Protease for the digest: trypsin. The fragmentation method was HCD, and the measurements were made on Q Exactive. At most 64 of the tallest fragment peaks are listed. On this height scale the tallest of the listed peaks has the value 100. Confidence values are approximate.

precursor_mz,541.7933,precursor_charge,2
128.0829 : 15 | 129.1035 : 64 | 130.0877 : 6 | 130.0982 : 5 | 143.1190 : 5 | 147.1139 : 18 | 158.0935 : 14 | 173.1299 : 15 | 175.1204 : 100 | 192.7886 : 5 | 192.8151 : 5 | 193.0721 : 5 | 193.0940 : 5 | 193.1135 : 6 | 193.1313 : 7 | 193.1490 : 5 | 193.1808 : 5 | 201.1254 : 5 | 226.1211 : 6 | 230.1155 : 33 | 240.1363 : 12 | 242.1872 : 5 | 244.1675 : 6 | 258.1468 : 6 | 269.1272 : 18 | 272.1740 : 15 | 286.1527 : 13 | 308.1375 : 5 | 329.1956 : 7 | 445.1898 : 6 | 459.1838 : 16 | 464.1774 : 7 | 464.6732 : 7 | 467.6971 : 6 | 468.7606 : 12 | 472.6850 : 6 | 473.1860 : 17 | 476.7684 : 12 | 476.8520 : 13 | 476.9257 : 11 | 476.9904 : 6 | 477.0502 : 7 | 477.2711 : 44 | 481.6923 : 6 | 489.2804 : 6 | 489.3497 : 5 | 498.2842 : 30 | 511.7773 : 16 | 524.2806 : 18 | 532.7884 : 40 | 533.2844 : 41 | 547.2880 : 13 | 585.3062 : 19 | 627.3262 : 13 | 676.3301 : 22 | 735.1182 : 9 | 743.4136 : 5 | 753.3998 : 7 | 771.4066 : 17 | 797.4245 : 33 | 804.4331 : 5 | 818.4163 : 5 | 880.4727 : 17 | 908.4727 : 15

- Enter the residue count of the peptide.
  The peptide has 9 residues.

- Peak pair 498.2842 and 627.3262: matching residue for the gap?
  The gap equals 129.0420 and corresponds to glutamate (E), which has a residue mass of 129.0426.

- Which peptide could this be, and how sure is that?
  ERGLEVSHR - confident

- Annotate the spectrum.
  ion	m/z
y1-NH3	158.09
y1	175.12
b2-NH3	269.13
b2	286.15
y8-NH3++	468.76
y8++	477.27
y4	498.28
prec-H2O++	532.79
prec-NH3++	533.28
b5	585.31
y5	627.33
a7	743.41
b7-H2O	753.40
b7	771.41
y7	797.42
a8	880.47
b8	908.47

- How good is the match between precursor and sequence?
  By calculation the m/z is 541.7887, which means an error of +8.5 ppm.